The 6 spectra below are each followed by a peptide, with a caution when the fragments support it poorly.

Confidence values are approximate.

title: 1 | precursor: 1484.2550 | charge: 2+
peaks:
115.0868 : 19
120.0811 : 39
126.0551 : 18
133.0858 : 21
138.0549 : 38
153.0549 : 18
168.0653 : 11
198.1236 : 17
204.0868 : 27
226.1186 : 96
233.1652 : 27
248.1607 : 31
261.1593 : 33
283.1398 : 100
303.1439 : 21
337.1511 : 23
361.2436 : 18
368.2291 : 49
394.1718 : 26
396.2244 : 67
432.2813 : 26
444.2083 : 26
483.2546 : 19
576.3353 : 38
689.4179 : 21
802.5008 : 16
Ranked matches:
- IFEPQGISMLDADASFITNDLLGSALTK | very likely, 90%
Precursor error: +0.3 ppm
Observed mass: 2966.495 Da
Labelled peaks: 120.0811: imm(F), 233.1652: a2, 248.1607: y2, 261.1593: b2, 283.1398: int PQG, 361.2436: y3, 396.2244: int PQGI, 432.2813: y4, 444.2083: int ITND, 483.2546: int PQGIS, 576.3353: y6, 689.4179: y7, 802.5008: y8

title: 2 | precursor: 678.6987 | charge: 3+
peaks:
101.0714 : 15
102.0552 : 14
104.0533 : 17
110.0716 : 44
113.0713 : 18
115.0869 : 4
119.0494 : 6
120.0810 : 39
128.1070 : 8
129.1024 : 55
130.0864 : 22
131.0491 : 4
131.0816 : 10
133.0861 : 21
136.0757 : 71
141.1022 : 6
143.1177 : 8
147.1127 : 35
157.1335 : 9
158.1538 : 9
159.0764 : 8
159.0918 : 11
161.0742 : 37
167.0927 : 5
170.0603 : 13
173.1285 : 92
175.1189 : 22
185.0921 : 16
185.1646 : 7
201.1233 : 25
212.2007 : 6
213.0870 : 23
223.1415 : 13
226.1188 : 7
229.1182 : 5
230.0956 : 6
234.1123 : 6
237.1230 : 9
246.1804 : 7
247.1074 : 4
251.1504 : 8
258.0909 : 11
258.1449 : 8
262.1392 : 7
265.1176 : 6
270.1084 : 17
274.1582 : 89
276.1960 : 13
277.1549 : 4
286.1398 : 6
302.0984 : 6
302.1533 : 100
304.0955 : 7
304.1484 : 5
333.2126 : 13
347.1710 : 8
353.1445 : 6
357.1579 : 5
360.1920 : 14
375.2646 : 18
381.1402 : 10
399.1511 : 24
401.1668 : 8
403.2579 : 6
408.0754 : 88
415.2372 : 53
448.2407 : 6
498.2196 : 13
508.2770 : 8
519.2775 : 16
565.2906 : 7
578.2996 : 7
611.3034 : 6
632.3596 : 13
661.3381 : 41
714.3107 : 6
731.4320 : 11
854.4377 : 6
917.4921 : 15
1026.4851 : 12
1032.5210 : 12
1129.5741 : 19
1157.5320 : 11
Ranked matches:
- [Carbamidomethyl]-MLIYTILPDGEVIADSVK | likely, 75%
Observed mass: 2033.074 Da
Labelled peaks: 102.0552: imm(E), 104.0533: imm(M), 129.1024: y1-H2O, 130.0864: y1-NH3, 136.0757: imm(Y), 147.1127: y1, 161.0742: a1, 246.1804: y2, 270.1084: int PDG, 274.1582: a2, 286.1398: int GEV, 302.0984: int DGE, 302.1533: b2, 333.2126: y3, 399.1511: int PDGE, 401.1668: int DGEV, 415.2372: b3, 448.2407: y4, 498.2196: int PDGEV, 519.2775: y5, 565.2906: y11^2, 578.2996: b4, 611.3034: int PDGEVI, 632.3596: y6, 661.3381: b5-H2O, 731.4320: y7, 917.4921: y9, 1032.5210: y10, 1129.5741: y11

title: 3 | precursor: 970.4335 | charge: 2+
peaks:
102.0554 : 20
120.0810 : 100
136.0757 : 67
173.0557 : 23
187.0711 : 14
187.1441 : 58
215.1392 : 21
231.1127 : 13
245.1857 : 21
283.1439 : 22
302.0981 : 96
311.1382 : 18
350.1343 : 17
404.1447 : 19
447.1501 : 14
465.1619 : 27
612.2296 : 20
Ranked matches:
- DGEYFVEYDGGNTFTIL | very likely, 90%
Precursor error: +0.1 ppm
Observed mass: 1938.852 Da
Labelled peaks: 102.0554: imm(E), 120.0810: imm(F), 136.0757: imm(Y), 173.0557: b2, 187.0711: int GE, 187.1441: int TI-CO, 215.1392: int TI, 245.1857: y2, 283.1439: int YF-CO, 302.0981: b3, 311.1382: int YF, 350.1343: int GEY, 447.1501: b4-H2O, 465.1619: b4, 612.2296: b5

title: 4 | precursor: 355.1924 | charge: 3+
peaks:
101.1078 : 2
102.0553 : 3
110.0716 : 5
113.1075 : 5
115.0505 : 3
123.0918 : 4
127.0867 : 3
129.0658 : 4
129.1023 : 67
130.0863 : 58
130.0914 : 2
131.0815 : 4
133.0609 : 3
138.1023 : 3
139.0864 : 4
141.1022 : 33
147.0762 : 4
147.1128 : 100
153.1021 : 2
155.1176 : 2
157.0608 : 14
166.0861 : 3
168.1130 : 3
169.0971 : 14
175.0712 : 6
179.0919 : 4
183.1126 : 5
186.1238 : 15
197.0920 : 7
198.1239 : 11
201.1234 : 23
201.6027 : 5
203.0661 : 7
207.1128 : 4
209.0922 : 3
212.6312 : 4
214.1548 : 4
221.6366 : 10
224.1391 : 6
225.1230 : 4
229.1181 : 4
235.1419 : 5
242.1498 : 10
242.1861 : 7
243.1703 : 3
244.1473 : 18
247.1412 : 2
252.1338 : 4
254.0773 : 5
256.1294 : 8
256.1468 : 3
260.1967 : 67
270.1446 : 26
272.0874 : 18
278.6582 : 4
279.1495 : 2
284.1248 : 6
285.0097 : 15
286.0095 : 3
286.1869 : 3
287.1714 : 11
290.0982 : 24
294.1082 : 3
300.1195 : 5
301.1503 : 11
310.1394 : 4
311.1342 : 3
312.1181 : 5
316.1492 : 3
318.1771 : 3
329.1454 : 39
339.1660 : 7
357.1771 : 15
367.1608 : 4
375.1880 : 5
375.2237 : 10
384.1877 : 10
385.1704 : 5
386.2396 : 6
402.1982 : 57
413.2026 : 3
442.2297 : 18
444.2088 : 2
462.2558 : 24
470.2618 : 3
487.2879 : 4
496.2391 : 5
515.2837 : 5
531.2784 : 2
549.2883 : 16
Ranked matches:
- [Carbamidomethyl]-TKDLSSDIK | likely, 65%
- TK[Carbamidomethyl]DLSSDIK | long shot, 5%
Observed mass: 1062.555 Da
Labelled peaks (top candidate): 101.1078: imm(K), 129.1023: y1-H2O, 130.0863: y1-NH3, 131.0815: a1, 147.0762: int SS-CO, 147.1128: y1, 157.0608: int SS-H2O, 175.0712: int SS, 183.1126: int LS-H2O, 201.1234: int LS, 201.6027: b3^2, 203.0661: int SD, 229.1181: int DL, 242.1861: y2-H2O, 243.1703: y2-NH3, 260.1967: y2, 270.1446: b2-NH3, 272.0874: int SSD-H2O, 287.1714: b2, 290.0982: int SSD, 316.1492: int DLS, 375.2237: y3, 384.1877: b3-H2O, 385.1704: b3-NH3, 402.1982: b3, 462.2558: y4, 487.2879: a4, 515.2837: b4, 531.2784: y5-H2O, 549.2883: y5

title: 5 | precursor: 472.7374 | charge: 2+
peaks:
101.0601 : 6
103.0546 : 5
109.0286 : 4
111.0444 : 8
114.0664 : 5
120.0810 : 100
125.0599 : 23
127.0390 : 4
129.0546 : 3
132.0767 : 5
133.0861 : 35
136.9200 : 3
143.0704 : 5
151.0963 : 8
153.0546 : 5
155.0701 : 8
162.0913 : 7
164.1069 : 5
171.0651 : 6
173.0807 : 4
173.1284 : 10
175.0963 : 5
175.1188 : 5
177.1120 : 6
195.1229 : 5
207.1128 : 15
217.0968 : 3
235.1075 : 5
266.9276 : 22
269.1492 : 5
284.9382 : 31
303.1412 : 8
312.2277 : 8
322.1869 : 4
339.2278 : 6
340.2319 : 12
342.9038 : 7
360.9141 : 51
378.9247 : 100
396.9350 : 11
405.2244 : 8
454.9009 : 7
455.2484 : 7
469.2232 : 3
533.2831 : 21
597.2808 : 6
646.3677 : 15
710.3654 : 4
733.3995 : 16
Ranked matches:
- FSIQM[Oxidation]FR | very likely, 85%
Precursor error: +1.8 ppm
Observed mass: 943.460 Da
Labelled peaks: 120.0810: imm(F), 175.1188: y1, 207.1128: a2, 217.0968: b2-H2O, 235.1075: b2, 322.1869: y2, 405.2244: y3-CH4SO, 469.2232: y3, 533.2831: y4-CH4SO, 597.2808: y4, 646.3677: y5-CH4SO, 710.3654: y5, 733.3995: y6-CH4SO

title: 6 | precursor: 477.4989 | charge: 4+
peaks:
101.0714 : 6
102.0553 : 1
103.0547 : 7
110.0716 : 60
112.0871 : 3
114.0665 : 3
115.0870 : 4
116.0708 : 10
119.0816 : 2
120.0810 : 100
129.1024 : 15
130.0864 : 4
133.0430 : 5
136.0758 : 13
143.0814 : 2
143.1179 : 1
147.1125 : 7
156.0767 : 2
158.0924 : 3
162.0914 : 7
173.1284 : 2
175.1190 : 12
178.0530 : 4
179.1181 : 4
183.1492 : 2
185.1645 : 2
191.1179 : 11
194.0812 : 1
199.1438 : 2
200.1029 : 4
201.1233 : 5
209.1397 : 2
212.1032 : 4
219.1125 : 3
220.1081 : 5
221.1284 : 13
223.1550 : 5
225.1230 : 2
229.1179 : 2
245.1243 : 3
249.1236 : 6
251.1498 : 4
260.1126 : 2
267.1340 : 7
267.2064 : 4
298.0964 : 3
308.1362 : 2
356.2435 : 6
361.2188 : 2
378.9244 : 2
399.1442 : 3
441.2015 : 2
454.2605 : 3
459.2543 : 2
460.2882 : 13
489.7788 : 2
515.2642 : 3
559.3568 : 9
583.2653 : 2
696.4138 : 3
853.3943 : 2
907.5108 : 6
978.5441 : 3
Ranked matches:
- FATC[Carbamidomethyl]HLAQAPNHVVVSR | near certain, 99%
Precursor error: +1.7 ppm
Observed mass: 1905.966 Da
Labelled peaks: 101.0714: imm(Q), 110.0716: imm(H), 112.0871: imm(R-NH3), 120.0810: imm(F), 133.0430: imm(C(cam)), 158.0924: y1-NH3, 175.1190: y1, 191.1179: a2, 199.1438: int VV, 200.1029: int AQ, 212.1032: int PN, 219.1125: b2, 223.1550: int HL-CO, 245.1243: y2-NH3, 251.1498: int HL, 298.0964: int C[Carbamidomethyl]H, 361.2188: y3, 399.1442: int TC[Carbamidomethyl]H, 454.2605: y8^2, 460.2882: y4, 489.7788: y9^2, 559.3568: y5, 696.4138: y6, 907.5108: y8, 978.5441: y9

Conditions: The sample is from Rattus norvegicus. The peptides result from digestion with trypsin.